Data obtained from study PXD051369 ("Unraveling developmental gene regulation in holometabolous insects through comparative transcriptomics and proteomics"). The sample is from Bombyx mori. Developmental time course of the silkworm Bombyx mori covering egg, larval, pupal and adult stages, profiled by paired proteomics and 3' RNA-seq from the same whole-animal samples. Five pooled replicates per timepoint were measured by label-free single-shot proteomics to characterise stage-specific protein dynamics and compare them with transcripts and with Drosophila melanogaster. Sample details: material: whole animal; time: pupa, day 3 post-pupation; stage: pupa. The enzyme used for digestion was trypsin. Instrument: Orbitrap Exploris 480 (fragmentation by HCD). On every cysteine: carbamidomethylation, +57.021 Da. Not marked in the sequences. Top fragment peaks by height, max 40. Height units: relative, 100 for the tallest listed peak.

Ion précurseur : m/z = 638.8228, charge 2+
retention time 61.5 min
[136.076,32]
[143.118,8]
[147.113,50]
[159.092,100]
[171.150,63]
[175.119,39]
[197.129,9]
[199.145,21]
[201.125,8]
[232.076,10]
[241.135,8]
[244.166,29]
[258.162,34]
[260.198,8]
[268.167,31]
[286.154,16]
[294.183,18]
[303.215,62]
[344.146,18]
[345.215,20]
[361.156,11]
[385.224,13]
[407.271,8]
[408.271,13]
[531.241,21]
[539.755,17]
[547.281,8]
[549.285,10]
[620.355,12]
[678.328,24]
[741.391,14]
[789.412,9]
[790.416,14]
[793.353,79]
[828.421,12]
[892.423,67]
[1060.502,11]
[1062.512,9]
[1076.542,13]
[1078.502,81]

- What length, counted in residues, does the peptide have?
  Residue count: 10.

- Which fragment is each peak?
  159.092 is immonium W; 171.150 is a2; 175.119 is y1; 199.145 is b2; 258.162 is internal VW-28; 286.154 is internal VW; 303.215 is y2; 344.146 is internal VDE; 385.224 is b3; 531.241 is y8-17^2+; 539.755 is y8^2+; 549.285 is y4; 678.328 is y5; 793.353 is y6; 892.423 is y7; 1078.502 is y8

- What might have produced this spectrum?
  VVWVDEMDKR
Estimated probability: 99%

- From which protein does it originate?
  RNA helicase (A0A8R2ALD0), residues 467 to 476; the same sequence is also encoded elsewhere (other genes: 1).